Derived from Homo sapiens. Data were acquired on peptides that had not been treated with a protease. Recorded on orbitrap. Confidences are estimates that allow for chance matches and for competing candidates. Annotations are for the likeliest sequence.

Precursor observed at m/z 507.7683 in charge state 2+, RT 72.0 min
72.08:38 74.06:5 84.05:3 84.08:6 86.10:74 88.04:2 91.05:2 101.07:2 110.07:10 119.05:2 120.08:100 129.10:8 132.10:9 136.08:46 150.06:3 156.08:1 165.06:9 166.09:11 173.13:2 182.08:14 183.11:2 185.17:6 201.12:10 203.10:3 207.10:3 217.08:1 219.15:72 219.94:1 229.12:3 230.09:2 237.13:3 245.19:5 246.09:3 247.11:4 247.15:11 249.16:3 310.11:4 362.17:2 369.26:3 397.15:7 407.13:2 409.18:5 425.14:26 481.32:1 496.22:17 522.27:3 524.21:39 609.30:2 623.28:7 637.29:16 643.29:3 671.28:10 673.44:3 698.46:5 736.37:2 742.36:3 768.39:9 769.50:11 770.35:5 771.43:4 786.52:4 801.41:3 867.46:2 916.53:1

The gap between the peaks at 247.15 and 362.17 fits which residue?
Gap 115.02: aspartate (D), residue mass 115.03.

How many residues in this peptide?
Residue count: 9.

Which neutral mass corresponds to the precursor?
Applying (m/z − 1.00728) × 2 yields 1013.522 Da.

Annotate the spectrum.
72.08 -> Imm-V, 86.10 -> Imm-L/I, 88.04 -> Imm-D, 110.07 -> Imm-H, 120.08 -> Imm-F, 132.10 -> y1+, 219.15 -> a2+, 237.13 -> HV internal, 245.19 -> y2+, 247.15 -> b2+, 310.11 -> GDH internal, 362.17 -> b3+, 409.18 -> GDHV internal, 425.14 -> DGDH internal, 481.32 -> y4+, 643.29 -> a6+, 671.28 -> b6+, 742.36 -> a7+, 768.39 -> y7+, 770.35 -> b7+, 867.46 -> y8+

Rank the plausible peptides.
{"FVDGDHVIL": "99%"}

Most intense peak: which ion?
The ion observed at m/z 120.08 is Imm-F. It represents the immonium ion of phenylalanine.

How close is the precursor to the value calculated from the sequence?
Referenced to the computed m/z of 507.7664, the error is +3.8 ppm.